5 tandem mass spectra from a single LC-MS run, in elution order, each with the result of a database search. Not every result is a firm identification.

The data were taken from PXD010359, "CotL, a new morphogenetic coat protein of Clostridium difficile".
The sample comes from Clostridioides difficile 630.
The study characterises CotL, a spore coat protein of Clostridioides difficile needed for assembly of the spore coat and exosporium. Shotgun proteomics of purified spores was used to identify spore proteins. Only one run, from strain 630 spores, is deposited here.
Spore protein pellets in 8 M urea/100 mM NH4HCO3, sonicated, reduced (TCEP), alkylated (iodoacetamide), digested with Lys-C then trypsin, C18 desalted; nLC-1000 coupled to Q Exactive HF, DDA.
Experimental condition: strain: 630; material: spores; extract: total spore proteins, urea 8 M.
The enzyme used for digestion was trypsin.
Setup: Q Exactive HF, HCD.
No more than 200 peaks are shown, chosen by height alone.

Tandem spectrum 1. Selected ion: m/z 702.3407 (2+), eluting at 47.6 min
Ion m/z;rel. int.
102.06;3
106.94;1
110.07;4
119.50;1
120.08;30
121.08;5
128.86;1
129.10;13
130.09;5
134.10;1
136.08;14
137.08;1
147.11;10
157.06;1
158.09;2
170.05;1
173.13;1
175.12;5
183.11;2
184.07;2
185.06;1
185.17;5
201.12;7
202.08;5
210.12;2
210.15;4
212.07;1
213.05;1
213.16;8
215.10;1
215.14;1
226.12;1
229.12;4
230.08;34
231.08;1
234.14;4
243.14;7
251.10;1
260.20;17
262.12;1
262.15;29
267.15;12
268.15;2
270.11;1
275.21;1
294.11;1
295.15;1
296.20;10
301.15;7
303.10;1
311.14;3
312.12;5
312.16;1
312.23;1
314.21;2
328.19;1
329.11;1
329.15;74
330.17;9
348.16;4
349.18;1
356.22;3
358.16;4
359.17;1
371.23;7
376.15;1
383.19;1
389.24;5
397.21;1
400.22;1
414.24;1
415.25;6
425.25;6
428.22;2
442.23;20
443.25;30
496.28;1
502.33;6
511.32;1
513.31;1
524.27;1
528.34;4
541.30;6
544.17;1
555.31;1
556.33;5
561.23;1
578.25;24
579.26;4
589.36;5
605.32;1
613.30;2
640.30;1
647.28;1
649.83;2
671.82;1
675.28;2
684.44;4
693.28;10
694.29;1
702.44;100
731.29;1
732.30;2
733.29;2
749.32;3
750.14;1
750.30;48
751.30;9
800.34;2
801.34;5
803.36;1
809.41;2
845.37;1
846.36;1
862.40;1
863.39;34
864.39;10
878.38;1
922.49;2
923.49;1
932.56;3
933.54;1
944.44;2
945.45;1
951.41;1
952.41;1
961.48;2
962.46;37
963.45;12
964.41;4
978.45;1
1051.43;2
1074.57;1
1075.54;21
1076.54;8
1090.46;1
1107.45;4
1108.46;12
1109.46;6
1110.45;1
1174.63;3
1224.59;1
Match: NDVIVLGN[Deamidated]SNDSR, probability 50% / NDVLVLGN[Deamidated]SNDSR, probability 50%
Explained peaks for the leading candidate: [(158.09, "y1-NH3"), (175.12, "y1"), (185.17, "int VI-CO"), (202.08, "a2"), (212.07, "b2-H2O"), (213.05, "b2-NH3"), (213.16, "int VI"), (215.10, "int DV"), (230.08, "b2"), (231.08, "b2 M+1"), (262.15, "y2"), (301.15, "a3"), (311.14, "b3-H2O"), (312.12, "b3-NH3"), (312.23, "int VIV"), (328.19, "int DVI"), (329.15, "b3"), (359.17, "y3-H2O"), (414.24, "a4"), (442.23, "b4"), (524.27, "b5-NH3"), (541.30, "b5"), (561.23, "y5-NH3"), (578.25, "y5"), (579.26, "y5 M+1"), (693.28, "y6"), (732.30, "y7-H2O"), (750.30, "y7"), (751.30, "y7 M+1"), (846.36, "y8-NH3"), (863.39, "y8"), (864.39, "y8 M+1"), (944.44, "y9-H2O"), (945.45, "y9-H2O M+1"), (962.46, "y9"), (963.45, "y9 M+1"), (1075.54, "y10"), (1076.54, "y10 M+1")]

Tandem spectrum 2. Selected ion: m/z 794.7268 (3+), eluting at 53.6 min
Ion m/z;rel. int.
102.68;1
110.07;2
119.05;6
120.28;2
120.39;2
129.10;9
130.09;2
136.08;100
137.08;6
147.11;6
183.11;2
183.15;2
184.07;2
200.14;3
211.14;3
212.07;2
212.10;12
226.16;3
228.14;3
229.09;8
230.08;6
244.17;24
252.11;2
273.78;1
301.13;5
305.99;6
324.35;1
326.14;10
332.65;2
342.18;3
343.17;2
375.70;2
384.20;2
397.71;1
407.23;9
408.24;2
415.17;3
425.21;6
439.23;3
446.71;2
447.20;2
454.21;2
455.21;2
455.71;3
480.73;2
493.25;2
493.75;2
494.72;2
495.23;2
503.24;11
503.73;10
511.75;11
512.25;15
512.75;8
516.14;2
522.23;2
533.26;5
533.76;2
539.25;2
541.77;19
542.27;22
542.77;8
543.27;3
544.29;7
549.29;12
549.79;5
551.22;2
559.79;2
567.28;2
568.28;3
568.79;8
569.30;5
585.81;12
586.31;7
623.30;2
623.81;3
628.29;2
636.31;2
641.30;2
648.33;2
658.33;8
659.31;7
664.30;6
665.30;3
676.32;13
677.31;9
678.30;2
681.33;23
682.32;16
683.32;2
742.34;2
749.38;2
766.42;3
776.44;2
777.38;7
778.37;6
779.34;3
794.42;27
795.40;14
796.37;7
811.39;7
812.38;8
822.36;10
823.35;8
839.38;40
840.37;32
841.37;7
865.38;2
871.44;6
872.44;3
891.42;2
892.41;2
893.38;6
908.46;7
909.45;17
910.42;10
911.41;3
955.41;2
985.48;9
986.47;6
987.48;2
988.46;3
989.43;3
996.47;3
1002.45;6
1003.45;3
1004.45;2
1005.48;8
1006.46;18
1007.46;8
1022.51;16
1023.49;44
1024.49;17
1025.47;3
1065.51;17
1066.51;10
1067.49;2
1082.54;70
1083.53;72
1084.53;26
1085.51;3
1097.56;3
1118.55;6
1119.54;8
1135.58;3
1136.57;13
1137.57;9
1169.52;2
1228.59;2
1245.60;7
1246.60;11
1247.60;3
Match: IPNNQN[Deamidated]INNLYPNNVNHYPK as its M+1 isotope, probability 30% / IPNN[Deamidated]QNINNLYPNNVNHYPK as its M+1 isotope, probability 20% / IPN[Deamidated]NQNINNLYPNNVNHYPK as its M+1 isotope, probability 20% / IPNNQ[Deamidated]NINNLYPNNVNHYPK as its M+1 isotope, probability 15%
Explained peaks for the leading candidate: [(110.07, "H immonium"), (129.10, "y1-H2O"), (130.09, "y1-NH3"), (136.08, "Y immonium"), (137.08, "Y immonium M+1"), (147.11, "y1"), (183.15, "a2"), (200.14, "int IN-CO"), (211.14, "b2"), (212.10, "int PN"), (226.16, "y2-H2O"), (228.14, "int IN"), (229.09, "int NN"), (244.17, "y2"), (252.11, "int NH"), (301.13, "int HY"), (326.14, "int PNN"), (342.18, "int INN"), (407.23, "y3"), (408.24, "y3 M+1"), (415.17, "int NHY"), (425.21, "int PNNV"), (439.23, "b4"), (454.21, "int PNNQ"), (493.25, "y8^2+"), (493.75, "y8^2+ M+1"), (533.26, "y9-NH3^2+"), (533.76, "y9-NH3^2+ M+1"), (541.77, "y9^2+"), (542.27, "y9^2+ M+1"), (542.77, "y9^2+ M+2"), (544.29, "y4"), (623.30, "y10^2+"), (623.81, "y10^2+ M+1"), (641.30, "y5-NH3"), (658.33, "y5"), (664.30, "b6-H2O"), (676.32, "int PNNVNH"), (682.32, "b6"), (683.32, "b6 M+1"), (777.38, "b7-H2O"), (778.37, "b7-NH3"), (871.44, "y7"), (872.44, "y7 M+1"), (892.41, "b8-NH3"), (909.45, "b8"), (985.48, "y8"), (1005.48, "b9-H2O"), (1006.46, "b9-NH3"), (1007.46, "b9-NH3 M+1"), (1023.49, "b9"), (1024.49, "b9 M+1"), (1065.51, "y9-NH3"), (1066.51, "y9-NH3 M+1"), (1082.54, "y9"), (1118.55, "b10-H2O"), (1119.54, "b10-NH3"), (1136.57, "b10"), (1137.57, "b10 M+1"), (1245.60, "y10"), (1246.60, "y10 M+1"), (1247.60, "y10 M+2")]

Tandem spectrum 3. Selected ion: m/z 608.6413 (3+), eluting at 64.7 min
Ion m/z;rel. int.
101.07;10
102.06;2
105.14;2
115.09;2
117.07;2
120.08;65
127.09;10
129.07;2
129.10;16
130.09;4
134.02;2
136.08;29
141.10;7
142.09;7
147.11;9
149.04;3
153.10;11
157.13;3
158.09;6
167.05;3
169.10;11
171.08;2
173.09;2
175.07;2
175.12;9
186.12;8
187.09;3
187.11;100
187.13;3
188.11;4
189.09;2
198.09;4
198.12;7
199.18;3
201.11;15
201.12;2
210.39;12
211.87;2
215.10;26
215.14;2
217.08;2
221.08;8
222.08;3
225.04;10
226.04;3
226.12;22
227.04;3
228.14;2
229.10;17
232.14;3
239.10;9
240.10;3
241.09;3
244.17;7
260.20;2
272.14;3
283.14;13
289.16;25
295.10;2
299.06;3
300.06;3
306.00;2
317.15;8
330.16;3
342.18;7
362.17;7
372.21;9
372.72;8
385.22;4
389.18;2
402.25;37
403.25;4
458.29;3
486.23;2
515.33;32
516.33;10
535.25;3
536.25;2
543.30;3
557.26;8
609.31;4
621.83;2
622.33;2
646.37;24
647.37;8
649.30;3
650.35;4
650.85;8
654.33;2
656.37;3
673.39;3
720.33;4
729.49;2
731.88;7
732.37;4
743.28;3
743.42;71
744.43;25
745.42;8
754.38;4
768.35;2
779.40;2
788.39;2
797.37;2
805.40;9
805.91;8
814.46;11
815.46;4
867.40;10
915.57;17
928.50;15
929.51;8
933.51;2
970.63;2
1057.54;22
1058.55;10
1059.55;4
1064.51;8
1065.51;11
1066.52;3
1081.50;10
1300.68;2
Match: DVFYGK[Carbamidomethyl]ENAPMIIGGR, probability 90%
Mods: carbamidomethylation on K6 | Calculated mass: 1822.9036 Da | Intensity explained: 65% | Organism: Clostridioides difficile | Stretches of unproven order: D1-V2
Explained peaks: [(102.06, "E immonium"), (120.08, "F immonium"), (136.08, "Y immonium"), (141.10, "int AP-CO"), (158.09, "y1-NH3"), (169.10, "int AP"), (175.12, "y1"), (187.11, "a2"), (188.11, "a2 M+1"), (201.11, "int PM-CO"), (215.10, "b2"), (228.14, "int IGG"), (229.10, "int PM"), (232.14, "y2"), (272.14, "y3-NH3"), (289.16, "y3"), (342.18, "int PMI"), (362.17, "b3"), (372.21, "y7^2+"), (372.72, "y7^2+ M+1"), (385.22, "y4-NH3"), (402.25, "y4"), (403.25, "y4 M+1"), (486.23, "int GK[Carbamidomethyl]EN"), (515.33, "y5"), (516.33, "y5 M+1"), (535.25, "int YGK[Carbamidomethyl]E"), (536.25, "int YGK[Carbamidomethyl]E M+1"), (621.83, "y11^2+"), (622.33, "y11^2+ M+1"), (646.37, "y6"), (647.37, "y6 M+1"), (650.35, "y12^2+"), (731.88, "y13^2+"), (743.42, "y7"), (744.43, "y7 M+1"), (745.42, "y7 M+2"), (805.40, "y14^2+"), (814.46, "y8"), (815.46, "y8 M+1"), (928.50, "y9"), (929.51, "y9 M+1"), (1057.54, "y10"), (1058.55, "y10 M+1"), (1081.50, "b9")]

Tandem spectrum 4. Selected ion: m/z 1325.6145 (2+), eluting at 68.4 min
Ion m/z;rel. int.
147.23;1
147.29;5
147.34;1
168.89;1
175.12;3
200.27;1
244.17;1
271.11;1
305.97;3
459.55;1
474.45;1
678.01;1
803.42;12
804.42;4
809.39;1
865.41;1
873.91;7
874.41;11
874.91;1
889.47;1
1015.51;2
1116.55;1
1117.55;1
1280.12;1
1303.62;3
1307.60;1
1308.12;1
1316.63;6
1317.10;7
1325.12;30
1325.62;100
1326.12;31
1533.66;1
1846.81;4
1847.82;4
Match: GSSGILC[Carbamidomethyl]LDEEESRTPDIQNC[Carbamidomethyl]LR as its M+1 isotope, probability 90%
Mods: carbamidomethylation on C7 and carbamidomethylation on C21 | Calculated mass: 2648.2170 Da | Intensity explained: 85% | Organism: Clostridioides difficile | Stretches of unproven order: G1-D9, E11-R14, P16-D17, I18-L22
Explained peaks: [(175.12, "y1"), (271.11, "b4-H2O"), (803.42, "y6"), (804.42, "y6 M+1"), (809.39, "y13^2+"), (873.91, "y14^2+"), (874.41, "y14^2+ M+1"), (874.91, "y14^2+ M+2"), (1015.51, "y8"), (1116.55, "y9"), (1117.55, "y9 M+1"), (1325.12, "p^2+"), (1325.62, "p^2+ M+1"), (1326.12, "p^2+ M+2"), (1846.81, "b17"), (1847.82, "b17 M+1")]

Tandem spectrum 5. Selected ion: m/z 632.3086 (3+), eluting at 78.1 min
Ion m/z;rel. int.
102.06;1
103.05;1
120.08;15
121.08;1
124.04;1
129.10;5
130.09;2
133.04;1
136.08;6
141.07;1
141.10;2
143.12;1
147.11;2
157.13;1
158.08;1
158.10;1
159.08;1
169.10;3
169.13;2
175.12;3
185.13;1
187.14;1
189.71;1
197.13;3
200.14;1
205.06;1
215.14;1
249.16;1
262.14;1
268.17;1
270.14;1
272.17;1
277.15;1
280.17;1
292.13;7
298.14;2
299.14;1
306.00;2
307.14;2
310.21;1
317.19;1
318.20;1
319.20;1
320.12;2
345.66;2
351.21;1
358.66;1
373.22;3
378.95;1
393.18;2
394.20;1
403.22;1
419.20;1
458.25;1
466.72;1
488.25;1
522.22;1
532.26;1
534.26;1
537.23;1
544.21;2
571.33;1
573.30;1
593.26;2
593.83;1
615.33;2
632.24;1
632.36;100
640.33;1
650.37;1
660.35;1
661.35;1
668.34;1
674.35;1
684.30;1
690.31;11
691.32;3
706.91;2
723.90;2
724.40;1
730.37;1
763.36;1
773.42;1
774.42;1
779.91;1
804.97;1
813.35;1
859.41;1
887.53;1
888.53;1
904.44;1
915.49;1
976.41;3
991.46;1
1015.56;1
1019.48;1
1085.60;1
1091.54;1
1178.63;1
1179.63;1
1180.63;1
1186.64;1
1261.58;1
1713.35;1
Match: [Carbamidomethyl]-DFVSKELDTLPAEMDK, probability 70%
Explained peaks: [(102.06, "E immonium"), (120.08, "F immonium"), (121.08, "F immonium M+1"), (129.10, "y1-H2O"), (130.09, "y1-NH3"), (147.11, "y1"), (262.14, "y2"), (292.13, "a2"), (298.14, "int PAE"), (320.12, "b2"), (345.66, "y6^2+"), (393.18, "y3"), (419.20, "b3"), (522.22, "y4"), (544.21, "int PAEMD"), (593.26, "y5"), (690.31, "y6"), (691.32, "y6 M+1"), (763.36, "b6"), (859.41, "b7-NH3"), (904.44, "y8"), (991.46, "b8"), (1019.48, "y9"), (1261.58, "y11")]